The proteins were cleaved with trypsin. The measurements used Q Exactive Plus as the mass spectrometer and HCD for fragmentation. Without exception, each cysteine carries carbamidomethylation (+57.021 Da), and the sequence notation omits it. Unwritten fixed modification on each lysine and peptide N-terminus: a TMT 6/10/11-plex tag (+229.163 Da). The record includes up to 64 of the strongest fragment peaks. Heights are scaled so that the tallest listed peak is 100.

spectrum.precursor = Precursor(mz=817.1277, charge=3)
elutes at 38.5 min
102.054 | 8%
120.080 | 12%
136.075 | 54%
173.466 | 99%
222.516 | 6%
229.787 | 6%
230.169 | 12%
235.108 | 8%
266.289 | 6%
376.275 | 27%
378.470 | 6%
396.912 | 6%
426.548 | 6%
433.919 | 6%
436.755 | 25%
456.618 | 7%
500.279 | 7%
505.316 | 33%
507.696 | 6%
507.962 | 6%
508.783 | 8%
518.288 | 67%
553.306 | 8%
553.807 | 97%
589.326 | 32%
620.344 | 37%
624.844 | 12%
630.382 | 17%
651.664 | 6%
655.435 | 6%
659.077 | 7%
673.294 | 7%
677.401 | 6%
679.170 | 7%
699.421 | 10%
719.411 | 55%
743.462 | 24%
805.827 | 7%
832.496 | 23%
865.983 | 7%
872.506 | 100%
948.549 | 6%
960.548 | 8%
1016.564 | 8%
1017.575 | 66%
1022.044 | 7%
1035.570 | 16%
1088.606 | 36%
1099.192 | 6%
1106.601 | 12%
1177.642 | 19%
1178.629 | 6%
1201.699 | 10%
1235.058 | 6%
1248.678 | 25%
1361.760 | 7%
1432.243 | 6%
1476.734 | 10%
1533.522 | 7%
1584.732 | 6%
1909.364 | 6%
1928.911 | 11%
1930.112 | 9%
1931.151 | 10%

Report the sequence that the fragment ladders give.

Neutral precursor mass: 2448.361 Da, from m/z 817.1277 at charge 3+.

Stepping through the y ions from the C-terminus, beginning from water plus a proton (19.018):
y1 376.275: +357.257 = K(+229.16)
y2 505.316: +129.041 = E
y3 620.344: +115.028 = D
y4 719.411: +99.067 = V
y5 832.496: +113.085 = L/I
y6 960.548: +128.052 = Q
y7 1017.575: +57.027 = G
y8 1088.606: +71.031 = A
y9 1201.699: +113.093 = L/I
Last y ion to whole peptide (MH+): 1247.67 = a gap of unknown composition

The b-ion series, read from the N-terminus, with a start of 1.007 (one proton):
b ion 630.382: +629.375 = a gap of unknown composition
b ion 743.462: +113.080 = L/I
b ion 872.506: +129.044 = E
b ion 1035.570: +163.064 = Y
b ion 1106.601: +71.031 = A
b ion 1177.642: +71.041 = A
b ion 1248.678: +71.036 = A
b ion 1361.760: +113.082 = L/I

Result: <629.375>LEYAAALAGQLVDEK, incomplete where a mass is shown. L stands for leucine or isoleucine, which have the same mass.

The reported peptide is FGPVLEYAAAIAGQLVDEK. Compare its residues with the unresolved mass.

[TMT6plex]-FGPV weighs 629.374, for the gap of 629.375.
Peptide mass: 2448.367 Da (calculated).

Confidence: near certain
Annotation: immonium E 102.054; immonium F 120.080; immonium Y 136.075; whole tag 230.169; int(YA) 235.108; y1 376.275; y2 505.316; y3 620.344; b4 630.382; y4 719.411; b5 743.462; y5 832.496; b6 872.506; y6 960.548; y7 1017.575; b7 1035.570; y8 1088.606; b8 1106.601; b9 1177.642; y9 1201.699; b10 1248.678; b11 1361.760